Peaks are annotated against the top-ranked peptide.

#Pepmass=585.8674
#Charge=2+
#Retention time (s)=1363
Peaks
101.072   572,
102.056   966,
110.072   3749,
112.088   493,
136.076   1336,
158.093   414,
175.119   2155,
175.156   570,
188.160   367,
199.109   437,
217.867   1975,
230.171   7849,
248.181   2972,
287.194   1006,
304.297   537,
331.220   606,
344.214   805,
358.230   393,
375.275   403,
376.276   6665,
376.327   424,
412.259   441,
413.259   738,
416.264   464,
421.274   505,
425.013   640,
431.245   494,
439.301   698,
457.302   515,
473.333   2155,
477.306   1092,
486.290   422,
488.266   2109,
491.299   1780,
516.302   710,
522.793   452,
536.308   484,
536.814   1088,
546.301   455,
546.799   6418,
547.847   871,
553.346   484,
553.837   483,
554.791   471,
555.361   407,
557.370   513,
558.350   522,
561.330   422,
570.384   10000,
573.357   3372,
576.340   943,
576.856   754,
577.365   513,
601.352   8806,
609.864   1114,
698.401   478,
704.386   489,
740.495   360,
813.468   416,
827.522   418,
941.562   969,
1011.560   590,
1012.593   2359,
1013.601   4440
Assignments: y1 (376.28); y2 (473.33); y3 (570.38); y5 (740.50); y6 (827.52); b1 (287.19); b2 (344.21); b3 (431.25); b4 (488.27); b5 (601.35); b6 (698.40); a5 (573.36); parent-H2O 2+ (576.86); whole tag (230.17)
Peptide matches:
1. [TMT6plex]-GGSGLPPK[TMT6plex] (confidence 0.99)
Error: +2.4 ppm; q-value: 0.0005; Protein: RNA helicase (Ddx17, A6HSS3); Species: Rattus norvegicus; Observed mass: 1169.720 Da

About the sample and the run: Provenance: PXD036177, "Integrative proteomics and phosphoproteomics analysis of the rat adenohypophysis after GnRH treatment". Organism of origin: Rattus norvegicus. Recorded for this sample: material: adenohypophysis; multiplexed conditions: negative control and GnRH (gonadorelin) treated. Cleaved with trypsin. Acquired on Q Exactive HF with HCD.